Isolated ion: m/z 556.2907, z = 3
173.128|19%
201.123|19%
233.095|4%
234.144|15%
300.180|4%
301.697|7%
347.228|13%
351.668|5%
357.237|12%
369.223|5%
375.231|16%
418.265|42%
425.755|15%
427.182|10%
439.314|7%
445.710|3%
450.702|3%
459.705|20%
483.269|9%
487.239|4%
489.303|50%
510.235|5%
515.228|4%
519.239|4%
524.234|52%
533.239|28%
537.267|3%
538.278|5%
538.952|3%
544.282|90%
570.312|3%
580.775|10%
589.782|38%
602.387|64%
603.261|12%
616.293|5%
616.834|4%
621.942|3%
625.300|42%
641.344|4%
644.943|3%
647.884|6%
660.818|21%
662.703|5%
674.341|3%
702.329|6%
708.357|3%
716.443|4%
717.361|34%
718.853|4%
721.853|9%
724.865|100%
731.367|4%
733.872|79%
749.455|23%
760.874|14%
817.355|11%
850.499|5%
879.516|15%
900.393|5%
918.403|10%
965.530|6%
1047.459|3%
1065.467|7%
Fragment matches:
234.144 y2 +SK
347.228 y3 +L
418.265 y4 +A
489.303 y5 +A
602.387 y6 +I
301.697 y6^2
749.455 y7 +F
375.231 y7^2
850.499 y8 +T
425.755 y8^2
965.530 y9 +D
483.269 y9^2
733.872 y14^2
201.123 b2 +TV
603.261 b6
702.329 b7 +V
817.355 b8 +D
918.403 b9 +T
1065.467 b10 +F
616.834 y12-H2O^2
674.341 y13-H2O^2
724.865 y14-H2O^2
900.393 b9-H2O
1047.459 b10-H2O
173.128 a2
Call: TVTDADVDTFIAALSK
Certainty: 0.99
Formula: C73H119N17O27 | Monoisotopic mass: 1665.8461 Da | Precursor error: +2.5 ppm | Matched intensity: 52% | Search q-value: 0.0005 | Observed mass: 1665.850 Da

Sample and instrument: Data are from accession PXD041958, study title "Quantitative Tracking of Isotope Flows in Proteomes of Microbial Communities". Sample details: organism: acid mine drainage microbial community; material: biofilm; time: time point 0; setting: laboratory bioreactor, 40 °C, aerobic. The enzyme used for digestion was trypsin. Spectra were recorded on LTQ Orbitrap Velos using CID fragmentation.